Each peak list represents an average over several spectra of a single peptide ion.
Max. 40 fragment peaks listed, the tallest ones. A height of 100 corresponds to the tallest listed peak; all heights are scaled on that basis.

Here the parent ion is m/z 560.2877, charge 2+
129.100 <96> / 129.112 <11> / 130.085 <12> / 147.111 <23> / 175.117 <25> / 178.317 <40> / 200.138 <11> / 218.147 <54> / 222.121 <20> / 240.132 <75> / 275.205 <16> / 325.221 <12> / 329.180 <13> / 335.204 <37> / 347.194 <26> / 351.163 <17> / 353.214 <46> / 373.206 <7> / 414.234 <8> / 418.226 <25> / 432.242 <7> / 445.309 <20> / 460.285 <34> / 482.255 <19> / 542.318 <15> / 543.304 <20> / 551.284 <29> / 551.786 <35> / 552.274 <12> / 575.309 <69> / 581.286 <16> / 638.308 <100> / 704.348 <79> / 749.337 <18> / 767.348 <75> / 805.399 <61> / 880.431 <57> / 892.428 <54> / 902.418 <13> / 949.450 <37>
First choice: E(-18.01)KLEGYAEAK, probability 0.99
Chemical formula: C50H78N12O17
Share of listed intensity explained: 54%
Protein match: Valine--tRNA ligase (valS, P07118)
Protein positions: 929-938
Annotation: y1-H2O (129.100), y1-NH3 (130.085), y1 (147.111), y2-H2O (200.138), y2 (218.147), b2-H2O (222.121), b2 (240.132), a3 (325.221), y3-H2O (329.180), b3-H2O (335.204), b3 (353.214), y4 (418.226), b4 (482.255), y5 (581.286), y6 (638.308), y7-H2O (749.337), y7 (767.348), y8 (880.431), b8 (902.418)

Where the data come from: Material from Escherichia coli was analysed. Peptide fragmentation: HCD.